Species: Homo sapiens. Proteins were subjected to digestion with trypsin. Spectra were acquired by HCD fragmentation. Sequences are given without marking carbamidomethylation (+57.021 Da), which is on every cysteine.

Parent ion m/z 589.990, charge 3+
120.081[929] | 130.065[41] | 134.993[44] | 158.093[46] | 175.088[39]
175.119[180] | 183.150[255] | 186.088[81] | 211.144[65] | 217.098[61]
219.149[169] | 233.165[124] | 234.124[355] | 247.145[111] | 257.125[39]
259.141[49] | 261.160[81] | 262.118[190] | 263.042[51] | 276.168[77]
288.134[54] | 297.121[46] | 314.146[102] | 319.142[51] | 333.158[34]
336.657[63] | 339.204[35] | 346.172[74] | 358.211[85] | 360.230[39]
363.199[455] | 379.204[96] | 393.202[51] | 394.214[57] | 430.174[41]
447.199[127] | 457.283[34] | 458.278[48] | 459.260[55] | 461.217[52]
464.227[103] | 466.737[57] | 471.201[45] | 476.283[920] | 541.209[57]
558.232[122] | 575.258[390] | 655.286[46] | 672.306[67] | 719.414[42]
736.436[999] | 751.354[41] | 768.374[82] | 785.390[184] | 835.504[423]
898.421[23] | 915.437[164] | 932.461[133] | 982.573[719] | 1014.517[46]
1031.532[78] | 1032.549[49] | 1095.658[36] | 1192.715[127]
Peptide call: NFGQQPIFVFLLSTR as its M+1 isotope
Est. probability: 0.90
Explained intensity: 89%
Bond coverage: 12 of 14
Organism: Homo sapiens
Peaks accounted for:
| m/z | ion |
|---|---|
| 736.44 | y6 |
| 120.08 | immonium F |
| 476.28 | y4 |
| 982.57 | y8 |
| 363.20 | y3 |
| 835.50 | y7 |
| 575.26 | b5 |
| 234.12 | a2 |
| 183.15 | int PI-CO |
| 262.12 | b2 |
| 785.39 | b7 |
| 175.12 | y1 |
| 219.15 | int FV-CO |
| 915.44 | b8-NH3 |
| 932.46 | b8 |
| 447.20 | b4 |
| 1192.72 | y10 |
| 233.17 | int IF-CO |
| 558.23 | b5-NH3 |
| 247.15 | int FV |
| 314.15 | int GQQ |
| 358.21 | int PIF |
| 768.37 | b7-NH3 |
| 261.16 | int IF |
| 186.09 | int GQ |
| 1031.53 | b9 |
| 276.17 | y2 |
| 346.17 | y3-NH3 |
| 672.31 | b6 |
| 211.14 | int PI |
| 394.21 | int FVF |
| 459.26 | y4-NH3 |
| 461.22 | int FGQQ |
| 319.14 | b3 |
| 259.14 | y2-NH3 |
| 655.29 | b6-NH3 |
| 158.09 | y1-NH3 |
| 719.41 | y6-NH3 |
| 430.17 | b4-NH3 |
| 360.23 | int IFV |
| 257.13 | int QQ |
| 1095.66 | y9 |
| 339.20 | int QPI |
| 333.16 | int FGQ |
| 457.28 | int PIFV |